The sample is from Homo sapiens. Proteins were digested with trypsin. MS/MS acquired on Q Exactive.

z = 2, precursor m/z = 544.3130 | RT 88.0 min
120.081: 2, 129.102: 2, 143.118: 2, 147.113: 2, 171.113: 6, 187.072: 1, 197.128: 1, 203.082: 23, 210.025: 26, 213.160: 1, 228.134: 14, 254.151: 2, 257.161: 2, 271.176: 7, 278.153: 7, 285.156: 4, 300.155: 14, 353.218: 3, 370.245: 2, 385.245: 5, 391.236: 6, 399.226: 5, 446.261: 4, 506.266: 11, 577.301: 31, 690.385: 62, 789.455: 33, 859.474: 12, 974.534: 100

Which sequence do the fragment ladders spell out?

Neutral mass 1086.611 Da (precursor m/z 544.3130, 2+).

y series (read from the C-terminus; start 19.018, water plus a proton):
y1 147.113: +128.095 = K
y2 278.153: +131.040 = M
y3 391.236: +113.083 = L/I
y4 506.266: +115.030 = D
y5 577.301: +71.035 = A
y6 690.385: +113.084 = L/I
y7 789.455: +99.070 = V
y? 974.534: +185.079 = tentatively A + N, or G + Q, order unknown
Between the last y ion and the whole peptide (MH+): 113.08 = L/I

Starting from a proton (1.007), the b series reads from the N-terminus:
b2 171.113: +170.106 = tentatively A + V, or G + L/I, order unknown
b3 228.134: +57.021 = G

Across the two ladders, b 171.113 to the complement of y 974.534: 57.02 = G
Across the two ladders, b 228.134 to the complement of y 789.455: 71.04 = A

The match is LGGAVLADIMK (calculated mass 1086.611 Da). The ladders do not distinguish L from I.

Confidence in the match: 99%
Ions assigned:
129.10: y1-H2O
143.12: a2
147.11: y1
171.11: b2
187.07: internal AD
213.16: internal VL
228.13: b3
278.15: y2
285.16: internal GGAV
300.16: internal LAD
391.24: y3
399.23: internal VLAD
506.27: y4
577.30: y5
690.39: y6
789.46: y7
974.53: y10